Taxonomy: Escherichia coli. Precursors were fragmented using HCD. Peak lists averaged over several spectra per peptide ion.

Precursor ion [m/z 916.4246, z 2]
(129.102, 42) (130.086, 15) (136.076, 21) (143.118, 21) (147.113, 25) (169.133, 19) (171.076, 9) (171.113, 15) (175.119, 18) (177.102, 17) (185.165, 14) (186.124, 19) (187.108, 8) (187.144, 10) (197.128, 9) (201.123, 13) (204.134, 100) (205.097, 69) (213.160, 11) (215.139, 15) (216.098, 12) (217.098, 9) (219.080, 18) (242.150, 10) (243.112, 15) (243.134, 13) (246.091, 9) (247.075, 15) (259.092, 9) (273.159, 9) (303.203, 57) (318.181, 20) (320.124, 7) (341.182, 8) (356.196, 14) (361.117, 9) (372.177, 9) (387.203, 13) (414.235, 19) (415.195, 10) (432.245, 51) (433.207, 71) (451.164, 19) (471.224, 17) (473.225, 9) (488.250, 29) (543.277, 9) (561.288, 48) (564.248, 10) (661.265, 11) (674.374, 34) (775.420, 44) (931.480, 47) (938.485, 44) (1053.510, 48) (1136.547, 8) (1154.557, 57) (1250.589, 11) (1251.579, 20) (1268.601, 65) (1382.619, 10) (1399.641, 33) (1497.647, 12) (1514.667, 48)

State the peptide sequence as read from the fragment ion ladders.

A precursor at m/z 916.4246 with charge 2+ means a neutral mass of 1830.835 Da.

Beginning at water plus a proton (19.018), read the y ions from the C-terminus:
y1 147.113: +128.095 = K
y2 204.134: +57.021 = G
y3 303.203: +99.069 = V
y4 432.245: +129.042 = E
y5 561.288: +129.043 = E
y6 674.374: +113.086 = L/I
y7 775.420: +101.046 = T
y8 938.485: +163.065 = Y
y9 1053.510: +115.025 = D
y10 1154.557: +101.047 = T
y11 1268.601: +114.044 = N
y12 1399.641: +131.040 = M
y13 1514.667: +115.026 = D
From the final y ion to the full peptide (MH+): 317.17 = a gap, not read here

b series, read from the N-terminus, starting from a proton (1.007):
b2 205.097: +204.090 = a gap consistent with F + G
b3 318.181: +113.084 = L/I
b4 433.207: +115.026 = D
b5 564.248: +131.041 = M

From these steps alone: <204.090>LDMNTDYTLEEVGK. Read L as L or I.

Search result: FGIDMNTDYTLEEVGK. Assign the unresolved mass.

204.090 = FG (calculated 204.090)
Whole peptide: calculated 1830.835 Da, measured 1830.835.

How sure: 99%
What each peak is:
  129.102 y1-H2O
  130.086 y1-NH3
  136.076 imm Y
  143.118 int(GI-CO)
  147.113 y1
  171.113 int(GI)
  177.102 a2
  186.124 y2-H2O
  187.108 y2-NH3
  187.144 int(TL-CO)
  197.128 int(TL-H2O)
  204.134 y2
  205.097 b2
  215.139 int(TL)
  216.098 int(NT)
  219.080 int(DM-CO)
  243.134 int(LE)
  246.091 int(MN)
  247.075 int(DM)
  259.092 int(EE)
  303.203 y3
  318.181 b3
  361.117 int(DMN)
  372.177 int(LEE)
  414.235 y4-H2O
  415.195 b4-H2O
  432.245 y4
  433.207 b4
  473.225 int(TLEE)
  543.277 y5-H2O
  561.288 y5
  564.248 b5
  661.265 b6-NH3
  674.374 y6
  775.420 y7
  938.485 y8
  1053.510 y9
  1136.547 y10-H2O
  1154.557 y10
  1250.589 y11-H2O
  1251.579 y11-NH3
  1268.601 y11
  1399.641 y12
  1497.647 y13-NH3
  1514.667 y13